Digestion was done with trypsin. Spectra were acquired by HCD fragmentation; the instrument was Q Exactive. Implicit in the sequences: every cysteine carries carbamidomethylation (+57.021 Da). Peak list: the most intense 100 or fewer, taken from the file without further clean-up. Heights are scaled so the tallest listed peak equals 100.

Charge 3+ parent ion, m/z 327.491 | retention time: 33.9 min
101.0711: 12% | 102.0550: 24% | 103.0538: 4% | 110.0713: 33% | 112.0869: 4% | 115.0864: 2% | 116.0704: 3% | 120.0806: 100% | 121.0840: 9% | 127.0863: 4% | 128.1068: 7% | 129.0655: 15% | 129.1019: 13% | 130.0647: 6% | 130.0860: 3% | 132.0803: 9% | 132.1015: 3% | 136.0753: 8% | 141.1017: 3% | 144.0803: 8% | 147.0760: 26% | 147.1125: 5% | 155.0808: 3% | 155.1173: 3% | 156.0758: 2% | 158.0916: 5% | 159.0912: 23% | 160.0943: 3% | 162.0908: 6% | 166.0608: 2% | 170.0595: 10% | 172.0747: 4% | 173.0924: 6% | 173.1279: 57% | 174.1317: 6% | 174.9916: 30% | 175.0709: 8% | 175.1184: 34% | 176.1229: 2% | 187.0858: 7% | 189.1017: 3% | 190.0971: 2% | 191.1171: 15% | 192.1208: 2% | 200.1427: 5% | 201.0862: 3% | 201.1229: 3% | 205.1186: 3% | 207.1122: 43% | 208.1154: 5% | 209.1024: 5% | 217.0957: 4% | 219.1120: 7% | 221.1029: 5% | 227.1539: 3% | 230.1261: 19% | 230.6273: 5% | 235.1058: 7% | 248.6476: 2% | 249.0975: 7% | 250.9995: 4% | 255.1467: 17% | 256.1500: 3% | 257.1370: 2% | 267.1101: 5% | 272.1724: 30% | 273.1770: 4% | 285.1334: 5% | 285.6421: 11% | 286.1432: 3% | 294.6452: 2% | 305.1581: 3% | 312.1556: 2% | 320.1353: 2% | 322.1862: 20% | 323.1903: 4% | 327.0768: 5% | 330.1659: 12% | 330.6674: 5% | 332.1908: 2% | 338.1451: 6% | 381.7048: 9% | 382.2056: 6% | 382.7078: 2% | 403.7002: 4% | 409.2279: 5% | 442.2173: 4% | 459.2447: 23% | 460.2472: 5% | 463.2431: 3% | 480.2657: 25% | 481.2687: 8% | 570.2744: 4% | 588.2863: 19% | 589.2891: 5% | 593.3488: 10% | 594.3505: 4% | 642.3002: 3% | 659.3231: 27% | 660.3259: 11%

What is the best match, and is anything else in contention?
SSFAEHFR
Estimated confidence: 99%
Lower-ranked matches: none in contention

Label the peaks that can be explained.
102.0550,Imm-E
110.0713,Imm-H
112.0869,Imm-R-NH3
120.0806,Imm-F
121.0840,Imm-F iso1
147.0760,a2
158.0916,y1-NH3
175.0709,b2
175.1184,y1
176.1229,y1 iso1
230.1261,y3++
230.6273,y3++ iso1
285.6421,y4-H2O++
286.1432,y4-H2O++ iso1
294.6452,y4++
305.1581,y2-NH3
320.1353,AEH-H2O internal
322.1862,y2
323.1903,y2 iso1
330.1659,y5++
330.6674,y5++ iso1
338.1451,AEH internal
403.7002,y6++
442.2173,y3-NH3
459.2447,y3
460.2472,y3 iso1
570.2744,y4-H2O
588.2863,y4
589.2891,y4 iso1
642.3002,y5-NH3
659.3231,y5
660.3259,y5 iso1

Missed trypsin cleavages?
Missed cleavages: none.

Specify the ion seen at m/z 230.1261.
The signal at m/z 230.1261 is annotated y3++: the last 3 residues (HFR), charge 2+.

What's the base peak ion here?
m/z 120.0806 is identified as Imm-F, representing the immonium ion of phenylalanine.

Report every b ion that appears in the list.
b2.